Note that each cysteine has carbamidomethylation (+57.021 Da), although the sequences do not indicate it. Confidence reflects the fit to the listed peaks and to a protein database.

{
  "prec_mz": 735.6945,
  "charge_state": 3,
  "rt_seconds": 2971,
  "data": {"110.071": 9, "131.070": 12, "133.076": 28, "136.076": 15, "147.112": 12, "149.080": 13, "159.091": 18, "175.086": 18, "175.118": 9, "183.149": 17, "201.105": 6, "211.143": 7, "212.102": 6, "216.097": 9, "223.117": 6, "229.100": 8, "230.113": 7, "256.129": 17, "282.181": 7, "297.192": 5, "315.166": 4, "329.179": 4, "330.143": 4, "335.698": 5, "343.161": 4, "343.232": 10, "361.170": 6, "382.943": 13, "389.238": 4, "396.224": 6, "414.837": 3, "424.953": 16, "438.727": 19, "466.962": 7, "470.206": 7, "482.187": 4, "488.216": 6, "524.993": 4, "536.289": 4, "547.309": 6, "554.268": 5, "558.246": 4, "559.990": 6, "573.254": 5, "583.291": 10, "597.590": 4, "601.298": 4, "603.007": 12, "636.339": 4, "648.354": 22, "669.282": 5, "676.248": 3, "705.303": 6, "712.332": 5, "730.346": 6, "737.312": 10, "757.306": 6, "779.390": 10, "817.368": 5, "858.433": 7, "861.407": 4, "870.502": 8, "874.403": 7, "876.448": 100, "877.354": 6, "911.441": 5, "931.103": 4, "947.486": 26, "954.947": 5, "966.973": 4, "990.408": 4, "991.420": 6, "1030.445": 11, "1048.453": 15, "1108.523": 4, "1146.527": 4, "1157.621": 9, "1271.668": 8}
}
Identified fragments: {"y_1": 147.112, "internal PL-CO": 183.149, "internal PM-CO": 201.105, "internal PL": 211.143, "internal GGP": 212.102, "internal SQ": 216.097, "internal PM": 229.100, "internal TQ": 230.113, "b_3-H2O": 256.129, "internal PLA": 282.181, "b_4-H2O": 343.161, "b_4": 361.170, "y_3": 389.238, "y_8²⁺": 438.727, "internal PMTGT": 488.216, "y_5": 547.309, "b_6-H2O": 558.246, "internal PMTGTI": 601.298, "y_13²⁺": 636.339, "y_6": 648.354, "b_7": 705.303, "y_7": 779.390, "y_8-H2O": 858.433, "y_8": 876.448, "y_9": 947.486, "b_10": 991.420, "b_11-H2O": 1030.445, "b_11": 1048.453, "y_11": 1157.621, "y_13": 1271.668}
Top candidate: SSVSSQETQGGPLAPMTGTIEK - 99%
Mods: none
Molecular formula: C91H153N25O36S
Calculated mass: 2204.0631 Da
Matched intensity: 51%
Protein match: Methylcrotonoyl-CoA carboxylase subunit alpha, mitochondrial (MCCC1, Q96RQ3)
Protein positions: 638-659
Residues whose order the peaks leave open: S1-S4, S5-E7, T8-Q9, P12-L13, G18-T19, I20-E21

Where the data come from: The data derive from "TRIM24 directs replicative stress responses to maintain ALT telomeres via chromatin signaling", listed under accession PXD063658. Origin (species): Homo sapiens. Experimental condition: material: cells; extract: streptavidin pull-down of biotinylated proteins. Protein cleavage by trypsin. Instrument: Orbitrap Fusion Lumos (fragmentation by HCD).